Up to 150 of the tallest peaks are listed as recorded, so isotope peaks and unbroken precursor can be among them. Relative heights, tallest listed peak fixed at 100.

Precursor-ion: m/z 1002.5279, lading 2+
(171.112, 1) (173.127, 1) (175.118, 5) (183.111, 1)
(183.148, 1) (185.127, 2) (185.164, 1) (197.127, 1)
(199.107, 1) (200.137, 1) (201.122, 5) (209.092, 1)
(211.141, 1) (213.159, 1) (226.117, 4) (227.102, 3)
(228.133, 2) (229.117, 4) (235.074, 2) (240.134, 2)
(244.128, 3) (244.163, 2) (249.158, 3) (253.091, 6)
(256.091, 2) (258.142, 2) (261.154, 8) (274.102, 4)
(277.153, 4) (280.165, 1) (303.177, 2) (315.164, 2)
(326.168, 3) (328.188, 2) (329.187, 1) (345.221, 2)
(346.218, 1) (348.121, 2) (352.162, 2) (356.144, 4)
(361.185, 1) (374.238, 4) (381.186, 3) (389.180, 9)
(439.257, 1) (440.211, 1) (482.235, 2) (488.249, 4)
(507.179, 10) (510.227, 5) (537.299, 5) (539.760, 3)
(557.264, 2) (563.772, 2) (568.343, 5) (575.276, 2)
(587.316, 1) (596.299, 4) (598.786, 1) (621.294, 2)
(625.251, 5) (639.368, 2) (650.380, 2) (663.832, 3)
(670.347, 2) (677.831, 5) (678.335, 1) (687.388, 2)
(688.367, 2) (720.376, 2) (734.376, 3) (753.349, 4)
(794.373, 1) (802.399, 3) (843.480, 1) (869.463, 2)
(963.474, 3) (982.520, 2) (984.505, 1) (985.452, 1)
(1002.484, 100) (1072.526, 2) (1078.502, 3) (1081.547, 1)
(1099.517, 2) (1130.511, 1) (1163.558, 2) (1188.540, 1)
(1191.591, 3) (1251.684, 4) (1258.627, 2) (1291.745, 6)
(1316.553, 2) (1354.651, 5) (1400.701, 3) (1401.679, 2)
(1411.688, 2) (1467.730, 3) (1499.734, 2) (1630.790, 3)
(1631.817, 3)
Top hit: DGTVHDKPLDIYLYLNK
Assignment confidence: 0.99
Modified residues: none; Chemical formula: C92H142N22O28; Calculated mass: 2003.0364 Da; Residues whose order the peaks leave open: D1-T3, V4-H5, P8-L9, N16-K17
Explained peaks: 240.134 [int GTV-H2O] | 244.128 [y2-NH3+] | 256.091 [b3-H2O+] | 258.142 [int GTV] | 261.154 [y2+] | 274.102 [b3+] | 326.168 [int PLD] | 374.238 [y3+] | 381.186 [int HDK] | 440.211 [int YLY] | 482.235 [a5+] | 510.227 [b5+] | 537.299 [y4+] | 539.760 [b10++] | 596.299 [b11++] | 625.251 [b6+] | 650.380 [y5+] | 677.831 [b12++] | 678.335 [b12++ isotope] | 734.376 [b13++] | 753.349 [b7+] | 963.474 [b9+] | 1078.502 [b10+] | 1191.591 [b11+] | 1251.684 [y10+] | 1354.651 [b12+] | 1467.730 [b13+] | 1630.790 [b14+]

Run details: Digestion was done with trypsin. Acquisition was done on Orbitrap Fusion Lumos.